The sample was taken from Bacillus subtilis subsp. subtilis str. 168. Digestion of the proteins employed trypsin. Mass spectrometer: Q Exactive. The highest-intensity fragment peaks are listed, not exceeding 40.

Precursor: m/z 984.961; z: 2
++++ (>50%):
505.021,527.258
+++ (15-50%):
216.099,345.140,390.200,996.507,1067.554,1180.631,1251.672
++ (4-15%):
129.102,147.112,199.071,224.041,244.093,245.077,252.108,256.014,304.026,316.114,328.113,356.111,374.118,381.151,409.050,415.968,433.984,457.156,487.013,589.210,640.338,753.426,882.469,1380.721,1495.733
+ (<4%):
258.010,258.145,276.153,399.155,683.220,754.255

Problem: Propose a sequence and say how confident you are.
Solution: {"TNEEDEALANELIHNEK": "99%"}

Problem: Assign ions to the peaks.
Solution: 527.258: y4+, 1067.554: y9+, 216.099: b2+, 1180.631: y10+, 345.140: b3+, 390.200: y3+, 1251.672: y11+, 996.507: y8+, 640.338: y5+, 1495.733: y13+, 753.426: y6+, 589.210: b5+, 244.093: int NE, 1380.721: y12+, 245.077: int ED, 147.112: y1+, 328.113: b3-NH3+, 356.111: int EED-H2O, 199.071: b2-NH3+, 129.102: y1-H2O+, 316.114: int DEA, 374.118: int EED, 882.469: y7+, 252.108: int HN, 457.156: b4-NH3+, 381.151: int HNE, 258.145: y2-H2O+, 276.153: y2+

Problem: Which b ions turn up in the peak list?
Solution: b2, b3 and b5.

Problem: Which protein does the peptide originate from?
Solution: Aminodeoxychorismate synthase component 1 (pabB, P28820), residues 291 to 307.

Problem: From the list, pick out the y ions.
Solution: y1, y2, y3, y4, y5, y6, y7, y8, y9, y10, y11, y12 and y13.

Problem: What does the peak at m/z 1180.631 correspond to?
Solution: That peak, m/z 1180.631, is y10+: the last 10 residues (LANELIHNEK), charge 1+.